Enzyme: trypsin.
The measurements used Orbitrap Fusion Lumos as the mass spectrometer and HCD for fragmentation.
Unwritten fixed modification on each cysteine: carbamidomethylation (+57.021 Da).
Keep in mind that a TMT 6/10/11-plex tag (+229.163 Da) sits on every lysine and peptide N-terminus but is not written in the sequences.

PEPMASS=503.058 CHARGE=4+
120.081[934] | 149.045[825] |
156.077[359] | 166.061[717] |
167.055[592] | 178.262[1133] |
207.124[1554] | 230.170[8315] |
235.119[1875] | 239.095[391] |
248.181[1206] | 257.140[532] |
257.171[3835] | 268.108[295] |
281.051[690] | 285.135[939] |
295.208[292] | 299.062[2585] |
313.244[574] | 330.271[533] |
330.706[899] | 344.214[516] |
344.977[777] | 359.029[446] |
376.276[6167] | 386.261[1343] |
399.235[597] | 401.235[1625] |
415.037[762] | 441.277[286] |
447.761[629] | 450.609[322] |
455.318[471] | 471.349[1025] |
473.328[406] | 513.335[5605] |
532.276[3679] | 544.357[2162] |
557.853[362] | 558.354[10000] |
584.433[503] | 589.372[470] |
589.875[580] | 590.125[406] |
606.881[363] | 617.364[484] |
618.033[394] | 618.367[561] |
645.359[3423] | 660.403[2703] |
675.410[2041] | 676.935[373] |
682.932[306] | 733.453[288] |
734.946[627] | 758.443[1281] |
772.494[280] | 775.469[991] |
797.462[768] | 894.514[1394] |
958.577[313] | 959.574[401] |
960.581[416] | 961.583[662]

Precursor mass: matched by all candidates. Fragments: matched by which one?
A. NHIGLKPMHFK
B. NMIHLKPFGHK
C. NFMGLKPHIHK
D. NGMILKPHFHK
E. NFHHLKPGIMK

NGMILKPHFHK, listed as D. Matches among the b and y ions: 6 for A, 4 for B, 4 for C, 19 for D and 3 for E.

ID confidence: 99%
Annotated peaks: 376.276 [y(1)]; 513.335 [y(2)]; 257.171 [y(2)^2+]; 660.403 [y(3)]; 330.706 [y(3)^2+]; 797.462 [y(4)]; 399.235 [y(4)^2+]; 894.514 [y(5)]; 447.761 [y(5)^2+]; 682.932 [y(7)^2+]; 344.214 [b(1)]; 401.235 [b(2)]; 532.276 [b(3)]; 645.359 [b(4)]; 758.443 [b(5)]; 558.354 [b(6)^2+]; 606.881 [b(7)^2+]; 675.410 [b(8)^2+]; 450.609 [b(8)^3+]; 617.364 [a(4)]; 207.124 [internal PH-CO]; 235.119 [internal PH]; 257.140 [internal HF-CO]; 285.135 [internal HF]; 455.318 [internal KP]; 471.349 [internal LK]; 584.433 [internal ILK]; 120.081 [immonium F]; 230.170 [cleaved tag]